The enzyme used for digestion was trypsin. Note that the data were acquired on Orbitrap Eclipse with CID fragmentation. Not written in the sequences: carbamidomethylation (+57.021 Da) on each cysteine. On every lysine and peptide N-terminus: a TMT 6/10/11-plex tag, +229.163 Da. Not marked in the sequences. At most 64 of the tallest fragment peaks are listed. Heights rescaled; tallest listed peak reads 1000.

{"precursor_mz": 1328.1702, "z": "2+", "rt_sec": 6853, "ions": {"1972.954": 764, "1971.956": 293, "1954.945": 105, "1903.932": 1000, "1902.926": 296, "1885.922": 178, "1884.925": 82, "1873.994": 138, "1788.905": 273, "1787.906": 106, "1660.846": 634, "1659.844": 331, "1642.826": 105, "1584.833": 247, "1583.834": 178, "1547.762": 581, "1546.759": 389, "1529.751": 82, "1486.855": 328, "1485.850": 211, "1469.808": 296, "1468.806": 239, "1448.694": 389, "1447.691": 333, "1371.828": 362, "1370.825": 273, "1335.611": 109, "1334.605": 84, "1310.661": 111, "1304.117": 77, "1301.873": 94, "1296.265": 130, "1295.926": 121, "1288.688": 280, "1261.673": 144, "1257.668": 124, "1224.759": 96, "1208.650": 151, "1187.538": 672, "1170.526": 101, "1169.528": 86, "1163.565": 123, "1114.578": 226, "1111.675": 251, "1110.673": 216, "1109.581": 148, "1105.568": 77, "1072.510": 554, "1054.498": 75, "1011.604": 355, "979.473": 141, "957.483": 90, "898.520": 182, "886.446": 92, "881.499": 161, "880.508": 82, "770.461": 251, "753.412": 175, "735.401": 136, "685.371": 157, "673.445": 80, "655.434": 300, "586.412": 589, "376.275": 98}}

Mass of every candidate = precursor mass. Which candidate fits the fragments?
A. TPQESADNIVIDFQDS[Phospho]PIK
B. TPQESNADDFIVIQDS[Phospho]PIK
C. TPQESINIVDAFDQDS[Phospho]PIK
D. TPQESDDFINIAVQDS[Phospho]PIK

B, peptide TPQESNADDFIVIQDS[Phospho]PIK.

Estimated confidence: 0.99
Fragment assignments: y1 at 376.275, y3 at 586.412, y4-H3PO4 at 655.434, b4 at 685.371, y4-H2O at 735.401, y4 at 753.412, y5-H3PO4 at 770.461, b6 at 886.446, y6-H3PO4 at 898.520, b7 at 957.483, y6-NH3 at 979.473, y7-H3PO4 at 1011.604, b8-H2O at 1054.498, b8 at 1072.510, y7 at 1109.581, y8-H3PO4 at 1110.673, y8-H3PO4 M+1 at 1111.675, b9-H2O at 1169.528, b9-H2O M+1 at 1170.526, b9 at 1187.538, y8 at 1208.650, b10 at 1334.605, b10 M+1 at 1335.611, y10-H3PO4 at 1370.825, y10-H3PO4 M+1 at 1371.828, b11 at 1447.691, b11 M+1 at 1448.694, y10 at 1468.806, y10 M+1 at 1469.808, y11-H3PO4 at 1485.850, y11-H3PO4 M+1 at 1486.855, b12 at 1546.759, b12 M+1 at 1547.762, y11 at 1583.834, y11 M+1 at 1584.833, b13-NH3 at 1642.826, b13 at 1659.844, b13 M+1 at 1660.846, b14 at 1787.906, b15-H2O at 1884.925, b15-H2O M+1 at 1885.922, b15 at 1902.926, b16-H3PO4 at 1971.956